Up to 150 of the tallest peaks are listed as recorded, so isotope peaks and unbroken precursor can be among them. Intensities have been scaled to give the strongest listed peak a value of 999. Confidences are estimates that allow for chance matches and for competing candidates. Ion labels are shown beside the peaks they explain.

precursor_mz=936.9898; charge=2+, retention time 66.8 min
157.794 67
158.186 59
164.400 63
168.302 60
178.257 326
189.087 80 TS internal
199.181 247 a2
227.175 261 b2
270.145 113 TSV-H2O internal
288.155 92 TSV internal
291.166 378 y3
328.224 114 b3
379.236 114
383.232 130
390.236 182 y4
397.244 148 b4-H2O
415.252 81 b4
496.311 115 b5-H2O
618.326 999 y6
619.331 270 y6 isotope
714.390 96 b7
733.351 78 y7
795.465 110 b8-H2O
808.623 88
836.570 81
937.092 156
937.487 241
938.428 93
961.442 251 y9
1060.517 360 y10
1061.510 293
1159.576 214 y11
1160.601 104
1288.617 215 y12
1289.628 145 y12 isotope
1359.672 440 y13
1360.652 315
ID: LITSVAEVVNNDPMVGSK
Confidence in the match: near certain
Formula: C80H137N21O28S
Calculated monoisotopic mass: 1871.9663 Da
Error: -0.6 ppm
Explained intensity: 70%
Order not shown by the fragments: P13-M14, G16-K18

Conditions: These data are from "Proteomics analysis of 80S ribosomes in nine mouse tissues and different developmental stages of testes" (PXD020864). The specimen is from Mus musculus. The study profiles the protein composition of 80S monosomes purified from nine adult mouse tissues to look for tissue-specific ribosome heterogeneity. It also profiles testes at 1, 2, 3 and 4 weeks after birth to follow ribosome composition during testis development. Protease: trypsin. Precursors were fragmented using HCD; instrument: Orbitrap Fusion Lumos.